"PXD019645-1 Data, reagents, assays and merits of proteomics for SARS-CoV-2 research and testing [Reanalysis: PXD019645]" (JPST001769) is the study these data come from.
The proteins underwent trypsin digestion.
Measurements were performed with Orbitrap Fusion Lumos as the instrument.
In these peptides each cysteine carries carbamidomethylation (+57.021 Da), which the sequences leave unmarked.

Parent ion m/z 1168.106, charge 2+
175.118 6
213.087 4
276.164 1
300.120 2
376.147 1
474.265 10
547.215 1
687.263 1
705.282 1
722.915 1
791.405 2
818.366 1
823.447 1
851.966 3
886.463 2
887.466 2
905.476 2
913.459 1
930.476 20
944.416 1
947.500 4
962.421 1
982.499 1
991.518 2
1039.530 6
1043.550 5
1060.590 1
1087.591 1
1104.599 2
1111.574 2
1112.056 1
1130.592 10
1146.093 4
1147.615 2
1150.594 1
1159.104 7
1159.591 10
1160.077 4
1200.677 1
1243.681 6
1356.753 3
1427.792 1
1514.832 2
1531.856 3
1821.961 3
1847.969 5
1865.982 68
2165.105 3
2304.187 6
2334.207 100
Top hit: LGSPDYGNSALLSLPGYRPTTR
Confidence in the match: 99%
Calculated mass: 2334.1968 Da | Intensity explained: 58% | Bonds covered: 15 of 21 | Neutral mass: 2334.197 Da | Residues whose order the peaks leave open: P4-D5, P15-R18, P19-T20
Fragment ions: {"175.12": "y1", "213.09": "internal PD", "276.16": "y2", "300.12": "internal SPD", "376.15": "internal PDY", "474.27": "y4", "547.22": "internal PDYGN", "722.92": "y13²⁺", "823.45": "y15²⁺", "851.97": "y16²⁺", "930.48": "y8-NH3", "944.42": "b10-H2O", "947.50": "y8", "962.42": "b10", "982.50": "y18-NH3²⁺", "1039.53": "y19²⁺", "1043.55": "y9-NH3", "1060.59": "y9", "1111.57": "y21²⁺", "1130.59": "y10-NH3", "1147.62": "y10", "1159.10": "parent-H2O²⁺", "1159.59": "parent-NH3²⁺", "1243.68": "y11-NH3", "1356.75": "y12-NH3", "1427.79": "y13-NH3", "1514.83": "y14-NH3", "1531.86": "y14", "1847.97": "y17-H2O", "1865.98": "y17", "2165.11": "y20"}